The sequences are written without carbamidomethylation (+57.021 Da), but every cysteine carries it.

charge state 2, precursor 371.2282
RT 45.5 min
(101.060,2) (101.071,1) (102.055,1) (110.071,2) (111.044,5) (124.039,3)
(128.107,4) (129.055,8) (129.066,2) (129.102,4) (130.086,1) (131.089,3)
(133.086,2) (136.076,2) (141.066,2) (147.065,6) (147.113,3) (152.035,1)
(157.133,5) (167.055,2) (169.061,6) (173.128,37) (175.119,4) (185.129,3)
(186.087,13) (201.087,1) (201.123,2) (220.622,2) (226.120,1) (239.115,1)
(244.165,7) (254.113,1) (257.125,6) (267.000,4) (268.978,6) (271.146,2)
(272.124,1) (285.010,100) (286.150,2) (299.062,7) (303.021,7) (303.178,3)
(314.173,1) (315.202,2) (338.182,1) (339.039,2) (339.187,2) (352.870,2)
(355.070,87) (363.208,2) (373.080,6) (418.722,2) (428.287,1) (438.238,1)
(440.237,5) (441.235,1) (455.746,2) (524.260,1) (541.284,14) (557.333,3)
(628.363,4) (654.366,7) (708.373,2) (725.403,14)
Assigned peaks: y2 = 244.17; a2 = 157.13; y6 = 628.36; y1-H2O = 129.10; y5 = 557.33; y1 = 147.11; b2 = 185.13; y3 = 315.20; y4 = 428.29; y1-NH3 = 130.09; imm(E) = 102.06; b3 = 314.17
Peptide: LAEIAPK
Estimated probability: 90%
Modifications: none; Monoisotopic mass: 740.4432 Da; Matched intensity: 8%; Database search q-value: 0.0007; Source protein: Citrate synthase 3, mitochondrial (CIT3, P43635); Protein's organism: Saccharomyces cerevisiae; Observed mass: 740.442 Da; Residues whose order the peaks leave open: none
Probable second peptide in the scan: SIGQAITHQR, charge 3, m/z 370.87; its peaks: y1 = 175.12; b2 = 201.12; y2 = 303.18; y3 = 440.24; y4 = 541.28; y5 = 654.37; y6 = 725.40

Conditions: The material is from Saccharomyces cerevisiae. Recorded for this sample: material: mitochondria. The proteins had been digested by trypsin. Instrument: Orbitrap Exploris 480.